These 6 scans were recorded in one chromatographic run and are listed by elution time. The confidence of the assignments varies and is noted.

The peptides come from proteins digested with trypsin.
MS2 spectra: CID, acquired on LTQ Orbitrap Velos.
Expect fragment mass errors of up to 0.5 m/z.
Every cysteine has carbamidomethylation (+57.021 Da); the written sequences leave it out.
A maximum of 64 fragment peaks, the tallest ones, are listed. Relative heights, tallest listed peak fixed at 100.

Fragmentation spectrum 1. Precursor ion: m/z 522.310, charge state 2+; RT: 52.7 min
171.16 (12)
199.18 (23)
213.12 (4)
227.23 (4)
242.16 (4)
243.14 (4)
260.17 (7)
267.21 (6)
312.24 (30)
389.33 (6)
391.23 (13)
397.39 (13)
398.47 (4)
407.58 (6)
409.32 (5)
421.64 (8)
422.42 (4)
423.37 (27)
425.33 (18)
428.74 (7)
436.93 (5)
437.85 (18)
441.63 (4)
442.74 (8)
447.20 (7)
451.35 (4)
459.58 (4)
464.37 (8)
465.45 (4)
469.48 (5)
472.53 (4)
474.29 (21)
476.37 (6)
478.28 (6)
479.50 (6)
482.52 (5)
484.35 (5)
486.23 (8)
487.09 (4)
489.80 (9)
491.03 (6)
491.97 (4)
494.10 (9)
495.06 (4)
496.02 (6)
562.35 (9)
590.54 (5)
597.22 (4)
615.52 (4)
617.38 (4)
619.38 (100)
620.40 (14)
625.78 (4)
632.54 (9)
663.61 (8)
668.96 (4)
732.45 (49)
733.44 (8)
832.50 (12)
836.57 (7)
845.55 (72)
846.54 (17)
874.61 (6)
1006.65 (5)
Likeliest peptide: VVLIGDSGVGK
P(correct): 0.90
Modified residues: none
Chemical formula: C46H82N12O15
Backbone bonds with an ion: 4 of 10
Observed mass: 1042.605 Da
Fragment annotation:
171.16 (12) a(2)
199.18 (23) b(2)
213.12 (4) n/a
227.23 (4) n/a
242.16 (4) n/a
243.14 (4) n/a
260.17 (7) n/a
267.21 (6) n/a
312.24 (30) b(3)
389.33 (6) n/a
391.23 (13) n/a
397.39 (13) a(4)
398.47 (4) n/a
407.58 (6) n/a
409.32 (5) n/a
421.64 (8) n/a
422.42 (4) n/a
423.37 (27) y(9) 2+
425.33 (18) b(4)
428.74 (7) n/a
436.93 (5) n/a
437.85 (18) n/a
441.63 (4) n/a
442.74 (8) n/a
447.20 (7) n/a
451.35 (4) n/a
459.58 (4) n/a
464.37 (8) b(5)-H2O
465.45 (4) n/a
469.48 (5) n/a
472.53 (4) n/a
474.29 (21) n/a
476.37 (6) n/a
478.28 (6) n/a
479.50 (6) n/a
482.52 (5) b(5)
484.35 (5) n/a
486.23 (8) n/a
487.09 (4) n/a
489.80 (9) n/a
491.03 (6) n/a
491.97 (4) n/a
494.10 (9) n/a
495.06 (4) n/a
496.02 (6) n/a
562.35 (9) y(6)
590.54 (5) n/a
597.22 (4) n/a
615.52 (4) n/a
617.38 (4) n/a
619.38 (100) y(7)
620.40 (14) y(7) iso1
625.78 (4) n/a
632.54 (9) n/a
663.61 (8) n/a
668.96 (4) n/a
732.45 (49) y(8)
733.44 (8) y(8) iso1
832.50 (12) n/a
836.57 (7) n/a
845.55 (72) y(9)
846.54 (17) y(9) iso1
874.61 (6) n/a
1006.65 (5) n/a

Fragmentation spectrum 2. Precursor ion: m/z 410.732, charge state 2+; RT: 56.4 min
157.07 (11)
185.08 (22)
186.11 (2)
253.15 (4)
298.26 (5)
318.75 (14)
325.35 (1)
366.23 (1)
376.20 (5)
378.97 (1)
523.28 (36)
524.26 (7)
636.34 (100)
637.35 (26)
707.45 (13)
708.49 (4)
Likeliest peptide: LALFNN[Deamidated]K
P(correct): 0.60
Could also be: LALFN[Deamidated]NK (prob. 0.35)
Positional isomers that this scan does not fully resolve.
Observed mass: 819.449 Da
Fragment annotation (best match):
157.07 (11) a(2)
185.08 (22) b(2)
186.11 (2) n/a
253.15 (4) n/a
298.26 (5) b(3)
318.75 (14) y(5) 2+
325.35 (1) n/a
366.23 (1) n/a
376.20 (5) y(3)
378.97 (1) n/a
523.28 (36) y(4)
524.26 (7) y(4) iso1
636.34 (100) y(5)
637.35 (26) y(5) iso1
707.45 (13) y(6)
708.49 (4) y(6) iso1

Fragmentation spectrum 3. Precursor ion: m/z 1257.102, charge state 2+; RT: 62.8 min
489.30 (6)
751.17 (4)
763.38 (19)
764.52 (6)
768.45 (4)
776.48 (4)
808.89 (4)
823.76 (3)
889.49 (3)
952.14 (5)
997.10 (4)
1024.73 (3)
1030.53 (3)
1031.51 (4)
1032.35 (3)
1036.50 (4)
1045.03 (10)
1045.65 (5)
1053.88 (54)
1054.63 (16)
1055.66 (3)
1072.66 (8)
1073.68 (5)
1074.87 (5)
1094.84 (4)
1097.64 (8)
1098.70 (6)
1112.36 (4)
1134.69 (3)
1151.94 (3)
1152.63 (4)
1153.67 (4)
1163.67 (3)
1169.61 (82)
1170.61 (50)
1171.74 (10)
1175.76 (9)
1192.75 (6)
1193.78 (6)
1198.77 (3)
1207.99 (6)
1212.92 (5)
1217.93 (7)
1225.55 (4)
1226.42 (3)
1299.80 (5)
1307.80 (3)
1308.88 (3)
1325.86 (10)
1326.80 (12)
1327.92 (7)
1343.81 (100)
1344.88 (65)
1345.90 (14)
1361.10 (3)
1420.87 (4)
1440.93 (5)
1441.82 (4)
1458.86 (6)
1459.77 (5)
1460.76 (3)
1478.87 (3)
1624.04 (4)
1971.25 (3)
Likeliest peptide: GAYDLSYQRDPATGQLTGESNLR selected as M+1
P(correct): 0.95
Modified residues: none
Chemical formula: C106H166N32O39
Backbone bonds with an ion: 9 of 22
Observed mass: 2512.189 Da (M+1 peak)
Fragment annotation:
489.30 (6) y(4)
751.17 (4) n/a
763.38 (19) n/a
764.52 (6) n/a
768.45 (4) n/a
776.48 (4) y(7)
808.89 (4) n/a
823.76 (3) n/a
889.49 (3) y(8)
952.14 (5) n/a
997.10 (4) y(18) 2+
1024.73 (3) n/a
1030.53 (3) n/a
1031.51 (4) n/a
1032.35 (3) n/a
1036.50 (4) b(9)-H2O
1045.03 (10) n/a
1045.65 (5) n/a
1053.88 (54) y(19) 2+
1054.63 (16) b(9)
1055.66 (3) b(9) iso1
1072.66 (8) n/a
1073.68 (5) n/a
1074.87 (5) n/a
1094.84 (4) n/a
1097.64 (8) n/a
1098.70 (6) n/a
1112.36 (4) n/a
1134.69 (3) n/a
1151.94 (3) n/a
1152.63 (4) b(10)-NH3
1153.67 (4) n/a
1163.67 (3) n/a
1169.61 (82) b(10)
1170.61 (50) b(10) iso1
1171.74 (10) n/a
1175.76 (9) y(11)
1192.75 (6) y(21) 2+
1193.78 (6) n/a
1198.77 (3) n/a
1207.99 (6) n/a
1212.92 (5) n/a
1217.93 (7) n/a
1225.55 (4) n/a
1226.42 (3) n/a
1299.80 (5) n/a
1307.80 (3) n/a
1308.88 (3) n/a
1325.86 (10) y(13)-H2O
1326.80 (12) y(13)-NH3
1327.92 (7) y(13)-NH3 iso1
1343.81 (100) y(13)
1344.88 (65) y(13) iso1
1345.90 (14) n/a
1361.10 (3) n/a
1420.87 (4) b(13)-H2O
1440.93 (5) y(14)-H2O
1441.82 (4) n/a
1458.86 (6) y(14)
1459.77 (5) y(14) iso1
1460.76 (3) n/a
1478.87 (3) b(14)-NH3
1624.04 (4) n/a
1971.25 (3) n/a

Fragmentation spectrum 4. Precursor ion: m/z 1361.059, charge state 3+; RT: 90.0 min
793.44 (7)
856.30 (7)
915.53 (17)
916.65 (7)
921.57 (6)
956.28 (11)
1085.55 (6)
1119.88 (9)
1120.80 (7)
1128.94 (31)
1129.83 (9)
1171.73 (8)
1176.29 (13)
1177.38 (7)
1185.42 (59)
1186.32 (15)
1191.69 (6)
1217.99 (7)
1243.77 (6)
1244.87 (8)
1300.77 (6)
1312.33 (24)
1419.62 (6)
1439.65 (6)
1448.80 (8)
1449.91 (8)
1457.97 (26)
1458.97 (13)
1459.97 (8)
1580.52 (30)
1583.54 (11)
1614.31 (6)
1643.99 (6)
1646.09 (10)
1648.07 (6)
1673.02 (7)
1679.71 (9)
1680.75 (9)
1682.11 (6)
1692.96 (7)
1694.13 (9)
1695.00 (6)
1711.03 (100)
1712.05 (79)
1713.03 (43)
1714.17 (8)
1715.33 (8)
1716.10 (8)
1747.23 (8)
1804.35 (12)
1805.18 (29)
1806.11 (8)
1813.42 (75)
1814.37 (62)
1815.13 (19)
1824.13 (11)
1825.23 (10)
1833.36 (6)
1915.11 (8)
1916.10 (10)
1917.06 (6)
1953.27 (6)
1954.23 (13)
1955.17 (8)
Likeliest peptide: none found
Observed mass: 4080.155 Da

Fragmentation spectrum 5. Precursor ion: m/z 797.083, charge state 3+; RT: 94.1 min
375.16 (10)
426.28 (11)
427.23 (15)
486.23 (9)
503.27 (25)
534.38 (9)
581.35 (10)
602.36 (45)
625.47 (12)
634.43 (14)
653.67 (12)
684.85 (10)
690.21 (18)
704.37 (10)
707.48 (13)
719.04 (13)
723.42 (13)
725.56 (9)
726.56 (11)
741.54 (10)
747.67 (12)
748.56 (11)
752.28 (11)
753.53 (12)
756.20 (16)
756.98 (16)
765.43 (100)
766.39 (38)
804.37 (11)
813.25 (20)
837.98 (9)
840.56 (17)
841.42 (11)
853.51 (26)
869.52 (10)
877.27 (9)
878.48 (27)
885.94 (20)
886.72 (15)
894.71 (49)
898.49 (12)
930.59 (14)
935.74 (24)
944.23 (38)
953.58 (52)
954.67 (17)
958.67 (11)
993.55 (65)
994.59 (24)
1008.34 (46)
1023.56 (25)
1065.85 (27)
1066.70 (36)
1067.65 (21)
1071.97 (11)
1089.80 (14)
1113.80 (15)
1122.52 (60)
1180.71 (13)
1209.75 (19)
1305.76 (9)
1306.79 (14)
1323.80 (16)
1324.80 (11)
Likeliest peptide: FVASHIANILNSEDLYVQDLK
P(correct): 0.99
Modified residues: none
Chemical formula: C108H169N27O34
Backbone bonds with an ion: 13 of 20
Observed mass: 2388.227 Da
Peptide ends: one end was not made by the enzyme
Fragment annotation:
375.16 (10) y(3)
426.28 (11) n/a
427.23 (15) n/a
486.23 (9) y(4)-NH3
503.27 (25) y(4)
534.38 (9) n/a
581.35 (10) n/a
602.36 (45) y(5)
625.47 (12) b(12)-H2O 2+
634.43 (14) b(12) 2+
653.67 (12) n/a
684.85 (10) n/a
690.21 (18) n/a
704.37 (10) n/a
707.48 (13) n/a
719.04 (13) y(12) 2+
723.42 (13) n/a
725.56 (9) n/a
726.56 (11) b(7)
741.54 (10) n/a
747.67 (12) n/a
748.56 (11) n/a
752.28 (11) n/a
753.53 (12) n/a
756.20 (16) n/a
756.98 (16) n/a
765.43 (100) y(6)
766.39 (38) y(6) iso1
804.37 (11) n/a
813.25 (20) b(15) 2+
837.98 (9) n/a
840.56 (17) b(8)
841.42 (11) b(8) iso1
853.51 (26) n/a
869.52 (10) n/a
877.27 (9) n/a
878.48 (27) y(7)
885.94 (20) n/a
886.72 (15) n/a
894.71 (49) b(16) 2+
898.49 (12) n/a
930.59 (14) n/a
935.74 (24) n/a
944.23 (38) b(17) 2+
953.58 (52) b(9)
954.67 (17) b(9) iso1
958.67 (11) n/a
993.55 (65) y(8)
994.59 (24) y(8) iso1
1008.34 (46) b(18) 2+
1023.56 (25) n/a
1065.85 (27) b(19) 2+
1066.70 (36) b(10)
1067.65 (21) b(10) iso1
1071.97 (11) n/a
1089.80 (14) n/a
1113.80 (15) n/a
1122.52 (60) y(9)
1180.71 (13) b(11)
1209.75 (19) y(10)
1305.76 (9) n/a
1306.79 (14) n/a
1323.80 (16) y(11)
1324.80 (11) y(11) iso1

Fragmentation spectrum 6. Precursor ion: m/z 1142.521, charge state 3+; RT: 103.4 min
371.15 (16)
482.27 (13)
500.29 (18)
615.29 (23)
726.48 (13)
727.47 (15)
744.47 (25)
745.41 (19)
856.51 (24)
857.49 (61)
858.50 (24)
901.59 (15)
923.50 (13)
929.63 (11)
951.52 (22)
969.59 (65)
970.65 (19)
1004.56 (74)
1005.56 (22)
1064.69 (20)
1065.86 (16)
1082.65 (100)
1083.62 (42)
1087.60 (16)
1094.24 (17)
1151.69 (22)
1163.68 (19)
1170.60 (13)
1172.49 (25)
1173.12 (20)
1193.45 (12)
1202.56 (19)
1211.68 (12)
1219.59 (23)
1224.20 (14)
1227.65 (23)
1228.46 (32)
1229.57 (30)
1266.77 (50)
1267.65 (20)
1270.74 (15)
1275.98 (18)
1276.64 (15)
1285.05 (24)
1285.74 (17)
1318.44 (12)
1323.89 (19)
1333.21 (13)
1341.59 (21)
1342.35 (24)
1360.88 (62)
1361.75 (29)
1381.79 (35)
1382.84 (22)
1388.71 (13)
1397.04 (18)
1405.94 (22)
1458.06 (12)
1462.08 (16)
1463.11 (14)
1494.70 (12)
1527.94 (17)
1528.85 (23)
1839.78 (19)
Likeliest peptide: EAREEQLLLGTTDEDDDLDDFFLEDEPVR selected as M+1
P(correct): 0.30
Observed mass: 3424.541 Da (M+1 peak)
Fragment annotation:
371.15 (16) n/a
482.27 (13) y(4)-H2O
500.29 (18) y(4)
615.29 (23) y(5) or b(5)
726.48 (13) y(6)-H2O or b(6)-NH3
727.47 (15) y(6)-NH3
744.47 (25) y(6)
745.41 (19) n/a
856.51 (24) b(7)
857.49 (61) y(7)
858.50 (24) y(7) iso1
901.59 (15) n/a
923.50 (13) n/a
929.63 (11) n/a
951.52 (22) b(8)-H2O
969.59 (65) b(8)
970.65 (19) b(8) iso1
1004.56 (74) y(8)
1005.56 (22) y(8) iso1
1064.69 (20) b(9)-H2O
1065.86 (16) b(9)-H2O iso1
1082.65 (100) b(9)
1083.62 (42) b(9) iso1
1087.60 (16) n/a
1094.24 (17) n/a
1151.69 (22) y(9)
1163.68 (19) n/a
1170.60 (13) n/a
1172.49 (25) y(20) 2+
1173.12 (20) n/a
1193.45 (12) n/a
1202.56 (19) n/a
1211.68 (12) n/a
1219.59 (23) y(21)-H2O 2+
1224.20 (14) n/a
1227.65 (23) n/a
1228.46 (32) y(21) 2+
1229.57 (30) n/a
1266.77 (50) y(10)
1267.65 (20) y(10) iso1
1270.74 (15) n/a
1275.98 (18) n/a
1276.64 (15) n/a
1285.05 (24) y(22) 2+ or b(22) 2+
1285.74 (17) n/a
1318.44 (12) n/a
1323.89 (19) n/a
1333.21 (13) n/a
1341.59 (21) y(23) 2+ or b(23) 2+
1342.35 (24) n/a
1360.88 (62) n/a
1361.75 (29) n/a
1381.79 (35) y(11)
1382.84 (22) y(11) iso1
1388.71 (13) n/a
1397.04 (18) n/a
1405.94 (22) y(24) 2+ or b(24) 2+
1458.06 (12) n/a
1462.08 (16) n/a
1463.11 (14) n/a
1494.70 (12) y(12)
1527.94 (17) b(26) 2+
1528.85 (23) n/a
1839.78 (19) y(15)